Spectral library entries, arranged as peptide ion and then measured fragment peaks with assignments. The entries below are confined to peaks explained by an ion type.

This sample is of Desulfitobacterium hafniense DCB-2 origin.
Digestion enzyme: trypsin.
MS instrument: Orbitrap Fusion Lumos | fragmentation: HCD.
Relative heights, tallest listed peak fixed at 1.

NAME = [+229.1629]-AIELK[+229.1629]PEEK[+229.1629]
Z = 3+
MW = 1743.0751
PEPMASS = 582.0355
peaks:
• Masse 230.172 Int. 1.000 (whole tag)
• Masse 273.214 Int. 0.151 (a(1))
• Masse 301.210 Int. 0.347 (b(1))
• Masse 376.279 Int. 0.186 (y(1))
• Masse 386.300 Int. 0.074 (a(2))
• Masse 414.295 Int. 0.191 (b(2))
• Masse 505.323 Int. 0.160 (y(2))
• Masse 507.346 Int. 0.300 (b(5)(2+))
• Masse 515.344 Int. 0.054 (a(3))
• Masse 543.339 Int. 0.344 (b(3))
• Masse 601.388 Int. 0.096 (y(6)(2+))
• Masse 601.889 Int. 0.114 (y(6)(2+) isotope)
• Masse 620.395 Int. 0.056 (b(7)(2+))
• Masse 620.897 Int. 0.070 (b(7)(2+) isotope)
• Masse 634.367 Int. 0.050 (y(3))
• Masse 656.424 Int. 0.129 (b(4))
• Masse 665.909 Int. 0.062 (y(7)(2+))
• Masse 666.410 Int. 0.100 (y(7)(2+) isotope)
• Masse 722.452 Int. 0.075 (y(8)(2+))
• Masse 731.420 Int. 0.667 (y(4))
//
Match probability: 99%

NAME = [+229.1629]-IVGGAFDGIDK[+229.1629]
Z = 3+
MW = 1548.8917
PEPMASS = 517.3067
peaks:
• Masse 120.081 Int. 0.693 (F immonium)
• Masse 230.171 Int. 0.433 (whole tag)
• Masse 246.157 Int. 0.252 (y(2)(2+))
• Masse 263.104 Int. 0.133 (int. FD)
• Masse 315.261 Int. 0.132 (a(1))
• Masse 343.256 Int. 0.288 (b(1))
• Masse 376.277 Int. 0.539 (y(1))
• Masse 442.324 Int. 0.141 (b(2))
• Masse 491.305 Int. 1.000 (y(2))
• Masse 499.346 Int. 0.104 (b(3))
• Masse 556.368 Int. 0.455 (b(4))
• Masse 599.410 Int. 0.260 (a(5))
• Masse 627.405 Int. 0.716 (b(5))
• Masse 661.411 Int. 0.140 (y(4))
• Masse 774.474 Int. 0.085 (b(6))
• Masse 889.501 Int. 0.163 (b(7))
• Masse 946.522 Int. 0.236 (b(8))
//
Match probability: 99%

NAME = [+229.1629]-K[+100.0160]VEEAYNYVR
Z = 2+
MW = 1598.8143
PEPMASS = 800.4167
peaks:
• Masse 136.076 Int. 1.000 (Y immonium)
• Masse 158.093 Int. 0.147 (y(1)-NH3)
• Masse 175.120 Int. 0.727 (y(1))
• Masse 229.119 Int. 0.108 (int. VE)
• Masse 230.171 Int. 0.673 (whole tag)
• Masse 250.120 Int. 0.157 (int. YN-CO)
• Masse 257.162 Int. 0.165 (y(2)-NH3)
• Masse 259.093 Int. 0.124 (int. EE)
• Masse 274.188 Int. 0.112 (y(2))
• Masse 278.115 Int. 0.302 (int. YN)
• Masse 358.162 Int. 0.102 (int. VEE)
• Masse 437.253 Int. 0.137 (y(3))
• Masse 458.283 Int. 0.788 (b(1))
• Masse 529.357 Int. 0.118 (a(2))
• Masse 534.269 Int. 0.166 (y(4)-NH3)
• Masse 551.296 Int. 0.114 (y(4))
• Masse 557.352 Int. 0.429 (b(2))
• Masse 658.400 Int. 0.107 (a(3))
• Masse 686.395 Int. 0.540 (b(3))
• Masse 785.397 Int. 0.495 (y(6))
• Masse 787.443 Int. 0.196 (a(4))
• Masse 815.438 Int. 0.824 (b(4))
• Masse 858.480 Int. 0.191 (a(5))
• Masse 886.475 Int. 0.896 (b(5))
• Masse 914.439 Int. 0.307 (y(7))
• Masse 1021.544 Int. 0.123 (a(6))
• Masse 1043.483 Int. 0.176 (y(8))
• Masse 1049.538 Int. 0.290 (b(6))
• Masse 1142.550 Int. 0.206 (y(9))
• Masse 1163.582 Int. 0.437 (b(7))
//
Match probability: 90%